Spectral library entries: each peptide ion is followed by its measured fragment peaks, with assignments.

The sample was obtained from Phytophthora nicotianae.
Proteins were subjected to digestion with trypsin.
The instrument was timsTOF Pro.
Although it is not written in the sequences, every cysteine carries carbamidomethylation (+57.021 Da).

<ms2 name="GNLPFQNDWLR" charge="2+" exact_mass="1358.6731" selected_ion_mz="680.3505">
<MZ>285.1590 330.1670 474.2860 489.7370 496.1750 499.1760 527.2200 551.7790 589.3180 595.3080 602.2620 629.3500 649.3560 654.3090 654.6000 670.8630 671.8350 686.3090 703.3520 722.2590 780.3320 785.4360 799.3590 814.3850 831.4140 845.4940 878.2650 918.5130 919.4360 949.5700 961.4470 978.4860 980.4840 984.3660 1032.1379 1047.5330 1057.4860 1058.5160 1075.5350 1169.6541 1172.0500 1188.6410 1219.4760 1235.5160 1260.4611 1274.7070 1301.4470 1313.6570 1325.6639</MZ>
<y>19 12 15 17 13 12 10 11 18 18 18 11 20 11 15 11 39 10 76 16 11 12 14 25 166 19 12 11 18 26 14 128 28 11 10 21 19 27 999 11 13 160 16 12 10 29 11 37 58</y>
<annotation>"b3" "" "y3" "y7 2+" "" "" "" "" "y4" "" "int PFQND" "" "" "" "" "" "parent-NH3 2+" "" "y5" "" "" "" "" "y6-NH3" "y6" "" "" "" "" "" "y7-NH3" "y7" "" "" "" "" "" "y8-NH3" "y8" "" "" "y9" "" "" "" "" "" "" ""</annotation>
</ms2>
Est. probability: 99%

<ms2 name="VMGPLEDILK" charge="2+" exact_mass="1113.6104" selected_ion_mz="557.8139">
<MZ>340.2270 358.1840 359.1310 383.2730 392.0680 425.2120 442.7580 443.2650 449.2330 455.2180 488.3220 505.2670 508.7840 512.2350 540.7960 548.8060 550.2680 579.4160 582.3000 587.4780 607.3900 608.3880 617.3580 625.3200 627.3170 643.2800 699.0780 700.2720 700.4340 720.4680 721.4620 730.4390 738.4040 740.4090 756.3590 758.4110 789.5030 798.4450 807.4870 809.5040 810.4550 827.4930 829.3770 837.4360 884.5130 888.4550 890.4770 914.4960 922.5260 960.4620 1015.5600</MZ>
<y>18 13 10 11 11 16 131 12 10 17 44 13 28 26 16 23 13 13 10 12 46 77 125 47 14 26 14 12 11 116 21 36 42 40 29 13 16 16 40 12 34 165 11 18 999 22 17 11 54 18 236</y>
<annotation>"" "" "" "" "" "" "y8 2+" "" "" "int PLED" "" "" "" "" "" "parent-H2O 2+" "" "" "" "" "" "" "y5" "" "b6" "" "" "" "" "" "" "y6" "" "" "" "" "" "" "" "" "y7-NH3" "y7" "" "b8-H2O" "y8" "" "" "" "" "" "y9"</annotation>
</ms2>
Est. probability: 99%

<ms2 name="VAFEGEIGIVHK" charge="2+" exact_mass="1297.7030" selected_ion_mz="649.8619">
<MZ>245.1640 249.1270 277.1180 284.1760 320.1850 334.1420 348.1560 362.1300 383.2430 389.7280 406.9110 410.2600 412.7370 419.2310 426.2490 433.2110 435.1930 447.2290 458.7550 463.1890 468.7890 469.1960 479.2840 482.2790 496.3270 506.2140 516.2920 532.3220 534.2270 535.3400 546.8020 553.3460 555.4410 562.3040 568.3050 569.3330 571.3260 577.2520 599.3010 600.8240 605.3130 621.3810 631.3520 633.2990 640.8590 641.3570 647.3110 652.5770 666.4330 687.3470 698.3900 702.3440 704.3650 706.3940 726.4150 746.3800 748.3810 777.4080 795.4770 803.3930 810.7890 814.7610 834.4910 835.4330 845.4240 852.3760 852.5010 853.5980 857.5530 883.5300 898.4810 916.4420 939.5220 963.5230 981.5450 984.5080 988.5280 998.5200 1000.5250 1012.5920 1015.5530 1052.7590 1065.5350 1102.5840 1110.5780 1128.6110 1153.6200 1181.6390 1182.6379 1196.0291 1199.6670 1298.7170</MZ>
<y>12 45 25 21 10 16 14 10 55 12 16 12 14 10 14 17 16 23 11 53 16 13 11 21 11 14 13 18 47 21 13 152 12 13 16 30 14 25 62 47 109 17 13 43 14 33 18 17 165 20 13 11 11 57 12 25 19 19 88 57 12 10 14 28 33 17 999 29 17 15 15 38 11 49 424 15 11 13 16 23 15 17 14 12 30 763 13 10 37 11 168 637</y>
<annotation>"" "int FE-CO" "int FE" "y2" "" "int FEG" "int AFE" "" "y3" "y7-NH3 2+" "" "" "" "a4" "" "" "" "b4" "" "int FEGE" "" "" "" "" "y4" "" "" "" "" "" "" "y5" "" "" "" "" "" "" "" "" "" "" "" "b6" "parent-H2O 2+" "parent-NH3 2+" "" "" "y6" "" "" "" "" "" "" "b7" "" "" "y7" "b8" "" "" "y8-H2O" "" "" "" "y8" "" "" "" "b9-H2O" "" "" "y9-H2O" "y9" "" "" "" "" "" "b10" "" "" "" "" "y10" "" "y11-H2O" "y11-NH3" "" "y11" "parent"</annotation>
</ms2>
Est. probability: 99%

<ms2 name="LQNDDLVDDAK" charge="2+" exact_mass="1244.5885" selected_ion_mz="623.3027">
<MZ>225.1250 242.1500 370.6650 413.1750 448.2070 449.2170 454.1890 456.1470 458.2070 468.2840 471.2230 486.2540 501.2670 502.7830 524.1950 533.1960 541.2190 546.2600 547.2800 560.3430 567.2620 569.2270 574.3270 579.7550 586.2490 598.2620 600.3710 601.2900 606.2740 647.3810 660.3590 662.3640 663.3000 667.2810 671.3420 679.3180 699.3160 757.3640 760.4640 762.3880 775.4100 784.3300 797.3890 816.3650 840.3550 877.2300 890.4170 900.4040 914.3930 946.5210 955.3870 969.3970 986.4540 987.4370 993.5650 1004.4580 1004.5760 1015.6640 1016.4310 1016.5430 1027.5179 1033.5510 1098.4850 1099.4880 1104.9821 1114.5000 1117.4919 1132.5310 1143.4940 1210.5370 1228.5830 1243.5620 1245.6331</MZ>
<y>18 35 15 16 73 20 18 28 26 11 24 13 10 26 12 12 12 11 140 12 19 22 41 14 31 14 13 14 20 21 67 25 26 19 44 14 13 12 18 11 121 11 12 15 12 13 216 24 13 25 18 16 27 68 10 999 29 13 20 13 20 141 11 11 11 262 23 166 37 69 137 44 539</y>
<annotation>"b2-NH3" "b2" "" "" "y4" "" "" "" "" "" "b4" "" "" "" "" "" "" "" "y5" "" "" "b5-NH3" "" "" "b5" "" "" "" "" "" "y6" "" "" "" "" "" "" "" "" "" "" "" "" "" "" "" "y8" "" "" "" "" "" "y9-H2O" "y9-NH3" "" "y9" "" "" "" "" "" "" "" "b10" "" "y10-H2O" "" "y10" "" "" "" "" ""</annotation>
</ms2>
Est. probability: 99%